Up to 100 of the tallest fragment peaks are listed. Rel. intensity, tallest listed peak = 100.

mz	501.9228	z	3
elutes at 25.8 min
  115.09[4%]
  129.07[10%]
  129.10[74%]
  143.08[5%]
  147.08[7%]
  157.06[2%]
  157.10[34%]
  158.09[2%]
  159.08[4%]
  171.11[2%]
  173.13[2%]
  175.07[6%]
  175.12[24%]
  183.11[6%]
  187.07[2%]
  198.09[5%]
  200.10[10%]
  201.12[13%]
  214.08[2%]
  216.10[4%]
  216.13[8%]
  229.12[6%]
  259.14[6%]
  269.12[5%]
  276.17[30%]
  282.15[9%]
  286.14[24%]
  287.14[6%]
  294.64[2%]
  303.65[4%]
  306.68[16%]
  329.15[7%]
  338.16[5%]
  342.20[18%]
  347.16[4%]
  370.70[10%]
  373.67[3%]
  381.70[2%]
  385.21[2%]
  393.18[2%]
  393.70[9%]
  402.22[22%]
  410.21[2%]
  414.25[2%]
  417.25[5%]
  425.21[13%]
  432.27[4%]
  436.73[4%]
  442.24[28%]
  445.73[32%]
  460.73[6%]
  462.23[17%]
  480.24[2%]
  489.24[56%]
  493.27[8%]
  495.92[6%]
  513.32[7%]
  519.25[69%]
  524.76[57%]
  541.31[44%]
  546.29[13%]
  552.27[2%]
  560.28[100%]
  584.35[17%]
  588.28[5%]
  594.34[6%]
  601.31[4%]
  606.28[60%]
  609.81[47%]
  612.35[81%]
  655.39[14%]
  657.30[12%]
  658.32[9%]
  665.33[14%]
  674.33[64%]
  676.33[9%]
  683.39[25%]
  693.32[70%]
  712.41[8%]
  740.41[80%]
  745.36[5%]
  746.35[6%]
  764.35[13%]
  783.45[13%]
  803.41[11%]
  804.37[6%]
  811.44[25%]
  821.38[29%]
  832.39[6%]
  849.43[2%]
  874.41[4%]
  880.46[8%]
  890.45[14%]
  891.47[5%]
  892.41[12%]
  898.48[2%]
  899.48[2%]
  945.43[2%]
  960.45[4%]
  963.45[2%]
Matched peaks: 612.35 is b6, 740.41 is b8, 129.10 is GV-CO internal, 693.32 is y7, 519.25 is y5, 674.33 is y15²⁺, 606.28 is y6, 541.31 is b5, 157.10 is GV internal, 276.17 is y2, 821.38 is y9, 442.24 is b4, 683.39 is b7, 811.44 is b9, 175.12 is y1, 286.14 is GVE internal, 342.20 is b7²⁺, 462.23 is y4, 584.35 is a6, 306.68 is b6²⁺, 655.39 is a7, 665.33 is b15²⁺, 201.12 is VE-CO internal, 764.35 is y8, 425.21 is b4-NH3, 783.45 is a9, 892.41 is y10, 129.07 is AG internal, 200.10 is AAG internal, 370.70 is b8²⁺, 712.41 is a8, 880.46 is b10-H2O, 513.32 is a5, 147.08 is SS-CO internal, 229.12 is VE internal, 259.14 is y2-NH3, 495.92 is parent-H2O³⁺, 594.34 is b6-H2O, 175.07 is SS internal, 143.08 is AA internal, 588.28 is y6-H2O, 198.09 is GAS-H2O internal, 338.16 is y7-H2O²⁺, 303.65 is y6²⁺, 216.10 is GAS internal, 159.08 is AS internal, 347.16 is y7²⁺, 115.09 is AA-CO internal, 874.41 is y10-H2O, 373.67 is y8-H2O²⁺, 157.06 is SS-H2O internal, 294.64 is y6-H2O²⁺, 158.09 is y1-NH3, 945.43 is y11-H2O, 963.45 is y11, 171.11 is VA internal, 898.48 is b10, 187.07 is GE internal, 385.21 is GVEV internal, 414.25 is a4
Leading candidate: RGVEVAAGASSGGETR
Confidence in the match: 99%
PTMs: none | Precursor error: +1.9 ppm | Intensity explained: 68% | Protein: Tumor necrosis factor receptor superfamily member 19L (RELT, Q969Z4) | Protein's organism: Homo sapiens | Neutral mass: 1502.747 Da | Stretches of unproven order: G2-E4, G13-E14

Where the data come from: The analysed material came from Homo sapiens. The digesting enzyme was trypsin. These are HCD spectra.